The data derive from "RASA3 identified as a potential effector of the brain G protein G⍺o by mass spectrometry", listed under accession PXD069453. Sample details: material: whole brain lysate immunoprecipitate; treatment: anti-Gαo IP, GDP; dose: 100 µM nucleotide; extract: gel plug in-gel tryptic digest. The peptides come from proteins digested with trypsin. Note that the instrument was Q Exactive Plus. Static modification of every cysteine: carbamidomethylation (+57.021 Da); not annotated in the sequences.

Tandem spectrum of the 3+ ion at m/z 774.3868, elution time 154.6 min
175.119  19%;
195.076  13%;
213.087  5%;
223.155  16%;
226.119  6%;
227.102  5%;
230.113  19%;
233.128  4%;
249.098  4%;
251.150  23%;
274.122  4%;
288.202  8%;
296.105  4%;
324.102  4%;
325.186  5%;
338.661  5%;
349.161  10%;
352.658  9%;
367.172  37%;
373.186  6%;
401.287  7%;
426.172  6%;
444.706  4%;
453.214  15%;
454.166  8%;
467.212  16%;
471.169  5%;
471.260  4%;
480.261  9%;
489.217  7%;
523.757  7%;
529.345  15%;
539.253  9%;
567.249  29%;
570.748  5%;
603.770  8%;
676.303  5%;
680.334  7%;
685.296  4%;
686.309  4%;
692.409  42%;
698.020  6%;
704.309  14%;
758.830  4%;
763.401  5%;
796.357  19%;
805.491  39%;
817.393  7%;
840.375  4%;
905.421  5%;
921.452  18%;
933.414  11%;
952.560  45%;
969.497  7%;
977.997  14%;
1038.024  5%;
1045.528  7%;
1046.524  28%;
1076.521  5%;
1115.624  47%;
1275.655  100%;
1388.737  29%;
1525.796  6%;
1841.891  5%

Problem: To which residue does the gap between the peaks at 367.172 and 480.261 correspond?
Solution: A residue mass of 113.084, that of leucine or isoleucine (L/I), matches the observed gap of 113.089.

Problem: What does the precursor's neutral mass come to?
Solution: That works out to 2320.139 Da: (m/z − 1.00728) × 3.

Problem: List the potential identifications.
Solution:
- TQHLSNDHICYFLYQILR | very strong

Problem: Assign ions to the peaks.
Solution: 175.119 y_1, 288.202 y_2, 401.287 y_3, 529.345 y_4, 692.409 y_5, 805.491 y_6, 952.560 y_7, 1115.624 y_8, 1275.655 y_9, 1388.737 y_10, 1525.796 y_11, 763.401 y_11^2, 1841.891 y_14, 921.452 y_14^2, 977.997 y_15^2, 1046.524 y_16^2, 698.020 y_16^3, 230.113 b_2, 367.172 b_3, 480.261 b_4, 796.357 b_7, 933.414 b_8, 467.212 b_8^2, 523.757 b_9^2, 603.770 b_10^2, 685.296 b_11^2, 758.830 b_12^2, 213.087 b_2-NH3, 349.161 b_3-H2O, 905.421 a_8, 223.155 internal HL-CO, 251.150 internal HL, 274.122 internal IC, 296.105 internal CY-CO, 324.102 internal CY, 454.166 internal SNDH, 471.169 internal CYF